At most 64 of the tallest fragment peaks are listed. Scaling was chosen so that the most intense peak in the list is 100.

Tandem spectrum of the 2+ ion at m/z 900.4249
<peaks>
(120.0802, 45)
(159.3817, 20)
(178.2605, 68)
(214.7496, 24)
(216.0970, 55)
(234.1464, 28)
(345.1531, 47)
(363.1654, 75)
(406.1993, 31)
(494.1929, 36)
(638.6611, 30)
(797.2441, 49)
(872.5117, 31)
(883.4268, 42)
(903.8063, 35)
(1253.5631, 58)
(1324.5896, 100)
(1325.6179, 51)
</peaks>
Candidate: NTFIAENNEYVVDGSK, 0.90
Modifications: none
Calculated mass: 1798.8374 Da
Precursor error: -1.2 ppm
Backbone bonds with an ion: 6 of 15
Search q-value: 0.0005
Measured neutral mass: 1798.835 Da
Fragment ions:
<peaks>
(120.0802, 45) Imm-F
(159.3817, 20) unassigned
(178.2605, 68) unassigned
(214.7496, 24) unassigned
(216.0970, 55) b2
(234.1464, 28) y2
(345.1531, 47) b3-H2O
(363.1654, 75) b3
(406.1993, 31) y4
(494.1929, 36) unassigned
(638.6611, 30) unassigned
(797.2441, 49) unassigned
(872.5117, 31) unassigned
(883.4268, 42) unassigned
(903.8063, 35) unassigned
(1253.5631, 58) y11
(1324.5896, 100) y12
(1325.6179, 51) unassigned
</peaks>

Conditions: Cleaved with trypsin. How were the ions fragmented? By HCD.